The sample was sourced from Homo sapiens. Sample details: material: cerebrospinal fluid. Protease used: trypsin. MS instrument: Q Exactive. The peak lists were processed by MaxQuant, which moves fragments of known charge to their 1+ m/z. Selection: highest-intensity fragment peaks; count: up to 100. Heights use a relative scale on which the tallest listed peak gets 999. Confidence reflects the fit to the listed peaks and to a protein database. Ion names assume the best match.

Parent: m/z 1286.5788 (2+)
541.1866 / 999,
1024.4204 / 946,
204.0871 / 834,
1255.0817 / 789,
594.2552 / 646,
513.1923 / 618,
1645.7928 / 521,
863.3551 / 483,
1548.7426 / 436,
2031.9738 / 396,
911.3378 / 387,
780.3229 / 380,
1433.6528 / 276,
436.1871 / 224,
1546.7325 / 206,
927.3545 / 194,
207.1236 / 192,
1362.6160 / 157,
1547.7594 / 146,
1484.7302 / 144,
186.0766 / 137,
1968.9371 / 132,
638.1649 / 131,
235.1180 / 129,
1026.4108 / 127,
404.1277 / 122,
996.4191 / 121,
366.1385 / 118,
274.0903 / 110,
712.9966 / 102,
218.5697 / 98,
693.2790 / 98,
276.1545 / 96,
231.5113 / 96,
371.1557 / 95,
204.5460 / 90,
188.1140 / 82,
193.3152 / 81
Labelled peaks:
207.1236	internal PH-CO
235.1180	internal PH
276.1545	y2
371.1557	internal PGSE
404.1277	b3
436.1871	y3
513.1923	a4
541.1866	b4
594.2552	y5
780.3229	y7
863.3551	y8-CH4SO
911.3378	b8
927.3545	y8
996.4191	a9
1024.4204	b9
1362.6160	b12
1433.6528	b13
1546.7325	b14
1548.7426	y14
1645.7928	b15
2031.9738	y19
Sequence: C[Pyro-carbamidomethyl]YPHPGSELPLQALVM[Oxidation]GEGTC[Carbamidomethyl]EK (prob. 0.70)